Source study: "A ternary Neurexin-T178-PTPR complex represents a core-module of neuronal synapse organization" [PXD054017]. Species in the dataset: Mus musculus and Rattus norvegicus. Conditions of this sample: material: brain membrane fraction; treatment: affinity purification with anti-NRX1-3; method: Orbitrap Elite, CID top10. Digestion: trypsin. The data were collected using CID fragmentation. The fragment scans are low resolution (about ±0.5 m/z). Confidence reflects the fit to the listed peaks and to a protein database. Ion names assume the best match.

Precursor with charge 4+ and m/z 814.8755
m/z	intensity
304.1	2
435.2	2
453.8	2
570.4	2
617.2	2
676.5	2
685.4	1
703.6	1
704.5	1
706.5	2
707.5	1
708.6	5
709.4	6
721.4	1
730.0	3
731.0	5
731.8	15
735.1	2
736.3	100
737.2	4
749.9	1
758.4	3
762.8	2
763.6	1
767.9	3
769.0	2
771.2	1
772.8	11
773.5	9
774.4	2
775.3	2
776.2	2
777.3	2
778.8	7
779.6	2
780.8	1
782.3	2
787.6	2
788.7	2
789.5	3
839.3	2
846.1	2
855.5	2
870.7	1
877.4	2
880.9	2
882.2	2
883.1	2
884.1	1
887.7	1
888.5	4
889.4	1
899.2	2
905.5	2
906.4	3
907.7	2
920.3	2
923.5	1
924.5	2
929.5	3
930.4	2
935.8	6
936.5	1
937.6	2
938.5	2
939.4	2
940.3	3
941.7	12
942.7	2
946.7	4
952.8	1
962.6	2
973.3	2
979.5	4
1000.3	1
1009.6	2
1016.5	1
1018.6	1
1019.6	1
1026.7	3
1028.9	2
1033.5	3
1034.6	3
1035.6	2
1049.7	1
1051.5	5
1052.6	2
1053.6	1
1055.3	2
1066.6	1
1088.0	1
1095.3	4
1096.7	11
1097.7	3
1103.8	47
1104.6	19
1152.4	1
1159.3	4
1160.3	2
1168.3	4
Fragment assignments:
708.6,y6
709.4,b6
731.8,b13-H2O 2+ or b13-NH3 2+
736.3,y18 3+
772.8,y19-H2O 3+
846.1,y13 2+
905.5,b8-H2O
906.4,b8-NH3
941.7,y23 3+
946.7,y15 2+
1026.7,y16 2+
1033.5,b9-H2O
1034.6,b9-NH3
1035.6,b9-NH3 M+1
1051.5,b9
1052.6,b9 M+1
1055.3,y17 2+
1103.8,y18 2+
Top candidate: SSFIC(cam)NTLQPGC(cam)NSVC(pam)YDHFFPISHVR [moderate, 70%]
Precursor neutral mass: 3255.473 Da